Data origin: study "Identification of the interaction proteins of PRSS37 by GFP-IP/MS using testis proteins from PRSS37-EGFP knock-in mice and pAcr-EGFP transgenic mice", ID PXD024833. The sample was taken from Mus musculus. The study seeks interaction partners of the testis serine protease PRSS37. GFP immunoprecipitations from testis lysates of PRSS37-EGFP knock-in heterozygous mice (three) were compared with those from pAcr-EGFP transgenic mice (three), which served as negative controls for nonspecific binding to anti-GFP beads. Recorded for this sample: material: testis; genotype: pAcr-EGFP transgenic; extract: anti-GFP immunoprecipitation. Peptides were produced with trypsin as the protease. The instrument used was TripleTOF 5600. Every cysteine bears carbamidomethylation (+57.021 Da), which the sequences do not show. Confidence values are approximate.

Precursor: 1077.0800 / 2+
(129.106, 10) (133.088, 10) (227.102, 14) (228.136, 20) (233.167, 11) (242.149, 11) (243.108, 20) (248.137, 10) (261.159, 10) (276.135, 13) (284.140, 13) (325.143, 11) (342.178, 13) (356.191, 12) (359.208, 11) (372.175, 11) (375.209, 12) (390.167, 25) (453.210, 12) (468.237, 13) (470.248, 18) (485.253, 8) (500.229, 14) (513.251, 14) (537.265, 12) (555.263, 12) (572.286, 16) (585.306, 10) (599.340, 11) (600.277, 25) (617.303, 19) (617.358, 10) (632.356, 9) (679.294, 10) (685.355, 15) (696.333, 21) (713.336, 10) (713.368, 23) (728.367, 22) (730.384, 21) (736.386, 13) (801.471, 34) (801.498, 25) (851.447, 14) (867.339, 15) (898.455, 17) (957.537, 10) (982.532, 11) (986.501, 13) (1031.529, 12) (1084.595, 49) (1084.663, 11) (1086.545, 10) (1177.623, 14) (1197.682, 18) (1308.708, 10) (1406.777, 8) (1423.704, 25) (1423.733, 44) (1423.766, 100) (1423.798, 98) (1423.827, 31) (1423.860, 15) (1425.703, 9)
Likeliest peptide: NLNQFLPELPADLASILER
P(correct): 0.90
PTMs: none | Chemical formula: C97H157N25O30 | Calculated mass: 2152.1528 Da | Error: -3.4 ppm | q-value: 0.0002 | Source protein: Centriolin (Cntrl, A2AL36) | Protein positions: 2177-2195 | Organism: Mus musculus | Residues the ladder does not order: N1-L2, Q4-F5, P7-E8, P10-D12, L13-A14, S15-R19
Annotation:
mz,ion
228.136,b2
325.143,b3-NH3
342.178,b3
356.191,int. LNQ
453.210,b4-NH3
599.340,y11²⁺
600.277,b5-NH3
617.303,b5
617.358,y5
713.368,b6-NH3
730.384,b6
801.471,y7
1084.595,y10
1197.682,y11
1308.708,y12-H2O
1406.777,y13-NH3
1423.766,y13